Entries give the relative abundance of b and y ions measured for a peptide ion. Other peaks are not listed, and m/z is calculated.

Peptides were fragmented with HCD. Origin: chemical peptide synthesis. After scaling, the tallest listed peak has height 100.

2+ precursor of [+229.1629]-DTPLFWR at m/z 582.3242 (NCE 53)
moz=175.119 ab=74 annotation=y1, moz=345.197 ab=86 annotation=b1, moz=361.198 ab=13 annotation=y2, moz=446.245 ab=100 annotation=b2, moz=508.267 ab=5 annotation=y3, moz=543.298 ab=12 annotation=b3, moz=621.351 ab=2 annotation=y4, moz=656.382 ab=17 annotation=b4, moz=718.404 ab=6 annotation=y5, moz=819.451 ab=3 annotation=y6

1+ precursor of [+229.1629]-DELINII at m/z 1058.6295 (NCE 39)
moz=345.197 ab=32 annotation=b1, moz=474.240 ab=100 annotation=b2, moz=587.324 ab=64 annotation=b3, moz=700.408 ab=22 annotation=b4, moz=814.451 ab=21 annotation=b5, moz=927.535 ab=2 annotation=b6

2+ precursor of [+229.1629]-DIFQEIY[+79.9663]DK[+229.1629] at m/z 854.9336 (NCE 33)
moz=345.197 ab=66 annotation=b1, moz=376.276 ab=100 annotation=y1, moz=458.281 ab=46 annotation=b2, moz=491.303 ab=14 annotation=y2, moz=605.350 ab=31 annotation=b3, moz=733.408 ab=29 annotation=b4, moz=734.332 ab=19 annotation=y3, moz=847.416 ab=21 annotation=y4, moz=862.451 ab=34 annotation=b5, moz=975.535 ab=17 annotation=b6,
moz=1104.518 ab=2 annotation=y6, moz=1218.565 ab=5 annotation=b7, moz=1251.586 ab=20 annotation=y7, moz=1333.591 ab=30 annotation=b8, moz=1364.670 ab=14 annotation=y8

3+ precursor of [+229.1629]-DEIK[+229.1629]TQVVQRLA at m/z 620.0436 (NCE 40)
moz=203.139 ab=12 annotation=y2, moz=359.240 ab=12 annotation=y3, moz=472.794 ab=27 annotation=b4(2+), moz=487.299 ab=15 annotation=y4, moz=523.318 ab=18 annotation=b5(2+), moz=586.367 ab=17 annotation=y5, moz=587.348 ab=100 annotation=b6(2+), moz=636.404 ab=18 annotation=y9(2+), moz=636.882 ab=71 annotation=b7(2+), moz=685.436 ab=10 annotation=y6,
moz=686.416 ab=34 annotation=b8(2+), moz=750.445 ab=20 annotation=b9(2+), moz=813.494 ab=7 annotation=y7, moz=828.496 ab=1 annotation=b10(2+), moz=914.542 ab=12 annotation=y8, moz=1173.688 ab=1 annotation=b6

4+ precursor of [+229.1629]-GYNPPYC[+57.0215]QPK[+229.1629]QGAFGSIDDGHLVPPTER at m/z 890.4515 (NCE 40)
moz=175.119 ab=25 annotation=y1, moz=287.192 ab=8 annotation=b1, moz=450.255 ab=12 annotation=b2, moz=502.262 ab=10 annotation=y4, moz=564.298 ab=72 annotation=b3, moz=599.315 ab=100 annotation=y5, moz=661.351 ab=8 annotation=b4, moz=698.383 ab=34 annotation=y6, moz=811.467 ab=30 annotation=y7, moz=832.437 ab=6 annotation=b10(2+),
moz=896.466 ab=8 annotation=b11(2+), moz=921.467 ab=10 annotation=b6, moz=924.977 ab=5 annotation=b12(2+), moz=960.496 ab=7 annotation=b13(2+), moz=1005.548 ab=10 annotation=y9, moz=1081.497 ab=5 annotation=b7, moz=1106.057 ab=6 annotation=b16(2+), moz=1120.575 ab=4 annotation=y10, moz=1162.599 ab=4 annotation=b17(2+), moz=1209.556 ab=6 annotation=b8,
moz=1277.625 ab=7 annotation=b19(2+), moz=1306.136 ab=7 annotation=b20(2+), moz=1306.609 ab=11 annotation=b9

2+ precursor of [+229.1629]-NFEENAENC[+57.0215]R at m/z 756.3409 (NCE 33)
moz=175.119 ab=59 annotation=y1, moz=335.150 ab=82 annotation=y2, moz=344.213 ab=100 annotation=b1, moz=449.193 ab=84 annotation=y3, moz=491.282 ab=43 annotation=b2, moz=578.235 ab=11 annotation=y4, moz=620.324 ab=68 annotation=b3, moz=649.272 ab=22 annotation=y5, moz=749.367 ab=66 annotation=b4, moz=763.315 ab=52 annotation=y6,
moz=863.410 ab=40 annotation=b5, moz=892.358 ab=36 annotation=y7, moz=934.447 ab=38 annotation=b6, moz=1021.400 ab=25 annotation=y8, moz=1063.489 ab=53 annotation=b7, moz=1168.469 ab=34 annotation=y9, moz=1177.532 ab=18 annotation=b8, moz=1337.563 ab=13 annotation=b9

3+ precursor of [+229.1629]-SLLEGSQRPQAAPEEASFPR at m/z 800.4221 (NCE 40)
moz=175.119 ab=56 annotation=y1, moz=272.172 ab=57 annotation=y2, moz=317.202 ab=60 annotation=b1, moz=419.240 ab=11 annotation=y3, moz=430.286 ab=54 annotation=b2, moz=543.370 ab=51 annotation=b3, moz=550.817 ab=17 annotation=b8(2+), moz=577.309 ab=56 annotation=y5, moz=663.372 ab=11 annotation=b10(2+), moz=672.413 ab=47 annotation=b4,
moz=698.891 ab=21 annotation=b11(2+), moz=706.352 ab=35 annotation=y6, moz=729.434 ab=29 annotation=b5, moz=734.409 ab=62 annotation=b12(2+), moz=816.466 ab=21 annotation=b6, moz=847.457 ab=37 annotation=b14(2+), moz=864.427 ab=36 annotation=y16(2+), moz=911.978 ab=28 annotation=b15(2+), moz=928.948 ab=12 annotation=y17(2+), moz=932.447 ab=71 annotation=y8,
moz=944.525 ab=24 annotation=b7, moz=947.497 ab=27 annotation=b16(2+), moz=985.490 ab=31 annotation=y18(2+), moz=991.013 ab=18 annotation=b17(2+), moz=1003.484 ab=31 annotation=y9, moz=1042.032 ab=14 annotation=y19(2+), moz=1074.521 ab=32 annotation=y10, moz=1113.074 ab=16 annotation=b19(2+), moz=1299.633 ab=100 annotation=y12

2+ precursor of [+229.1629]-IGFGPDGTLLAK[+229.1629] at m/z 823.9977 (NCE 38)
moz=343.254 ab=57 annotation=b1, moz=376.276 ab=58 annotation=y1, moz=400.276 ab=49 annotation=b2, moz=447.313 ab=50 annotation=y2, moz=522.319 ab=7 annotation=y8(2+), moz=547.344 ab=45 annotation=b3, moz=550.829 ab=1 annotation=y9(2+), moz=560.397 ab=32 annotation=y3, moz=604.366 ab=37 annotation=b4, moz=673.481 ab=14 annotation=y4,
moz=701.418 ab=4 annotation=b5, moz=774.529 ab=7 annotation=y5, moz=816.445 ab=95 annotation=b6, moz=831.550 ab=100 annotation=y6, moz=873.467 ab=6 annotation=b7, moz=946.577 ab=17 annotation=y7, moz=974.514 ab=10 annotation=b8, moz=1043.630 ab=16 annotation=y8, moz=1087.599 ab=8 annotation=b9, moz=1100.651 ab=15 annotation=y9,
moz=1200.683 ab=7 annotation=b10, moz=1247.720 ab=4 annotation=y10, moz=1271.720 ab=5 annotation=b11, moz=1304.741 ab=17 annotation=y11

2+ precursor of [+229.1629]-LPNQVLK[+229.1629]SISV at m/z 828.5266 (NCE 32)
moz=205.118 ab=1 annotation=y2, moz=343.254 ab=100 annotation=b1, moz=440.307 ab=1 annotation=b2, moz=554.350 ab=3 annotation=b3, moz=626.413 ab=19 annotation=b7(2+), moz=657.403 ab=13 annotation=y10(2+), moz=669.929 ab=21 annotation=b8(2+), moz=682.409 ab=5 annotation=b4, moz=726.471 ab=32 annotation=b9(2+), moz=762.492 ab=9 annotation=y5,
moz=769.987 ab=19 annotation=b10(2+), moz=781.477 ab=7 annotation=b5, moz=875.576 ab=11 annotation=y6, moz=894.561 ab=4 annotation=b6, moz=974.645 ab=5 annotation=y7, moz=1102.703 ab=2 annotation=y8, moz=1216.746 ab=2 annotation=y9, moz=1313.799 ab=45 annotation=y10